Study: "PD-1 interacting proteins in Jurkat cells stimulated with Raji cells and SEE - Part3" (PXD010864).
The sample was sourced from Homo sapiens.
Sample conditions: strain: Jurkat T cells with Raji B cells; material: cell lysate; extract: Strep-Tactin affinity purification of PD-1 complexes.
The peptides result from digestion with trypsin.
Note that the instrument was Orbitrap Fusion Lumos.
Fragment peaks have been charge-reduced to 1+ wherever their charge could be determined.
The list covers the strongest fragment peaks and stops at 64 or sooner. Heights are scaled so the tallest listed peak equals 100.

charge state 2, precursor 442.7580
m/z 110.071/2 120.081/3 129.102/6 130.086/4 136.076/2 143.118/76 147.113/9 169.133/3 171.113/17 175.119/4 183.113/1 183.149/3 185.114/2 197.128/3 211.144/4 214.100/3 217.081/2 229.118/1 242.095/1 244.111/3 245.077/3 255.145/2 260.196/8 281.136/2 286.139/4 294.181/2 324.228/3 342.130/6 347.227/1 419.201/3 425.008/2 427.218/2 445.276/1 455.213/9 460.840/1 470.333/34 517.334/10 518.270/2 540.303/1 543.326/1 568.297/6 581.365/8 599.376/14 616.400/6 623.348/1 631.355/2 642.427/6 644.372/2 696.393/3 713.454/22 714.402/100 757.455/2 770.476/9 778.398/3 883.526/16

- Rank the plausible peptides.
  GLDEPLLK
Estimated confidence: 0.99
Alternative assignments: none in contention

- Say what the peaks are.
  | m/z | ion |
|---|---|
| 147.11 | y1 |
| 260.20 | y2 |
| 470.33 | y4 |
| 599.38 | y5 |
| 714.40 | y6 |
| 171.11 | b2 |
| 286.14 | b3 |
| 129.10 | y1-H2O |
| 130.09 | y1-NH3 |
| 581.37 | y5-H2O |
| 696.39 | y6-H2O |
| 143.12 | a2 |
| 183.15 | internal PL-CO |
| 211.14 | internal PL |
| 217.08 | internal DE-CO |
| 229.12 | internal LD |
| 245.08 | internal DE |
| 324.23 | internal PLL |
| 342.13 | internal DEP |
| 455.21 | internal LDEP |

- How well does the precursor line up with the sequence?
  The calculated m/z comes out at 442.7580, for an error of 0.0 ppm.